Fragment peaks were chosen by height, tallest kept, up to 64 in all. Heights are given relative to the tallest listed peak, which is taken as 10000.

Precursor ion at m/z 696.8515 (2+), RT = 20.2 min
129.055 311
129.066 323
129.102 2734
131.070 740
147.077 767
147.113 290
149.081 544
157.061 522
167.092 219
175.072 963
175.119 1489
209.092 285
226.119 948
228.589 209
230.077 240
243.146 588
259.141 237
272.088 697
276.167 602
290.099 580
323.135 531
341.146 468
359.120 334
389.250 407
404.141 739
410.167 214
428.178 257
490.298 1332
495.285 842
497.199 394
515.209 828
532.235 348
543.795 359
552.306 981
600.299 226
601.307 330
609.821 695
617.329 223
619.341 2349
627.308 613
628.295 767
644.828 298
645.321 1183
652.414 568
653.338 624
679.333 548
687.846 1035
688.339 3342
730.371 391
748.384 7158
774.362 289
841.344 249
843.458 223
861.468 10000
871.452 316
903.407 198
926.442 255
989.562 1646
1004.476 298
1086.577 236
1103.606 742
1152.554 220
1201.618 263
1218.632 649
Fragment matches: 175.119 = y1 +R, 276.167 = y2 +T, 389.250 = y3 +L, 490.298 = y4 +T, 619.341 = y5 +E, 748.384 = y6 +E, 861.468 = y7 +L, 989.562 = y8 +K, 495.285 = y8++, 1103.606 = y9 +N, 552.306 = y9++, 1218.632 = y10 +D, 609.821 = y10++, 653.338 = y11++ +S, 175.072 = b2 +SS, 290.099 = b3 +D, 404.141 = b4 +N, 532.235 = b5 +K, 645.321 = b6 +L, 774.362 = b7 +E, 903.407 = b8 +E, 259.141 = y2-NH3, 730.371 = y6-H2O, 843.458 = y7-H2O, 1086.577 = y9-NH3, 543.795 = y9-NH3++, 601.307 = y10-NH3++, 644.828 = y11-NH3++, 157.061 = b2-H2O, 272.088 = b3-H2O, 515.209 = b5-NH3, 627.308 = b6-H2O, 628.295 = b6-NH3, 147.077 = a2, 617.329 = a6, 687.846 = prec-H2O++, 688.339 = prec-NH3++, 230.077 = internal DN, 243.146 = internal NK
Assignment: SSDNKLEETLTR - very high, 99%
Modified residues: none | Chemical formula: C56H97N17O24 | Theoretical neutral mass: 1391.6892 Da | Precursor mass error: -0.6 ppm | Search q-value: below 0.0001 | From protein: ATP-dependent RNA helicase DDX50 (DDX50, Q9BQ39) | Order taken from the database: none

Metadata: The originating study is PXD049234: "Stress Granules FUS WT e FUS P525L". The specimen is from Homo sapiens. Sample details: material: stress granule immunoprecipitate; genotype: FUS wild type; treatment: anti-GFP pull-down (GFP-G3BP1); stress: sodium arsenite 0.5 mM. Digestion of the proteins employed trypsin. MS instrument: Orbitrap Exploris 480 | fragmentation: HCD.